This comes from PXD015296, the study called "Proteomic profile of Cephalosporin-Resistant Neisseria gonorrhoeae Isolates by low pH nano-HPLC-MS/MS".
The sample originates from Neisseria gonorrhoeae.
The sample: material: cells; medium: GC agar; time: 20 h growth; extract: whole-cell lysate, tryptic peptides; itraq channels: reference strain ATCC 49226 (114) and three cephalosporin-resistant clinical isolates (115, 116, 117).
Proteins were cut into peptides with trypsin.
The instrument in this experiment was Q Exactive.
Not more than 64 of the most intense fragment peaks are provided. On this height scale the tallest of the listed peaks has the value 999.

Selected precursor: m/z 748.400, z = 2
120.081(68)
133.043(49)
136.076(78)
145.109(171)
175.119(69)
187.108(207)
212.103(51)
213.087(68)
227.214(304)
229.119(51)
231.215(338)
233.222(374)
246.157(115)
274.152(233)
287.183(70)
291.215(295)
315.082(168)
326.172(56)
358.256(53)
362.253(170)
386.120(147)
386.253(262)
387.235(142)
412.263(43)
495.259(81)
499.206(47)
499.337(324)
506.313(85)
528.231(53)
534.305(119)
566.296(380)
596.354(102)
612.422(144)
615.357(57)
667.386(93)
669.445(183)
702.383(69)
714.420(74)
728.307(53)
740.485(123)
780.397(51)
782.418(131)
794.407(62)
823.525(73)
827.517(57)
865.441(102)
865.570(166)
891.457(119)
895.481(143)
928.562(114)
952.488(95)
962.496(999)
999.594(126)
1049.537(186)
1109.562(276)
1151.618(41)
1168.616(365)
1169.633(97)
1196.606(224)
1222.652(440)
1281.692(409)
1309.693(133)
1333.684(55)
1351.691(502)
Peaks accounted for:
imm(F): 120.081
intact tag: 145.109
y2: 187.108
a1: 246.157
b1: 274.152
b2: 387.235
a3: 506.313
b3: 534.305
y7: 794.407
y8: 865.441
b7: 952.488
y9: 962.496
b8: 1049.537
y10: 1109.562
a9: 1168.616
b9: 1196.606
y11: 1222.652
a10: 1281.692
b10: 1309.693
Match: [+144.1021]-ELFPAVEPFLPA + a sodium ion in place of a proton (+21.982 Da) (site open) - strong
Observed mass: 1494.785 Da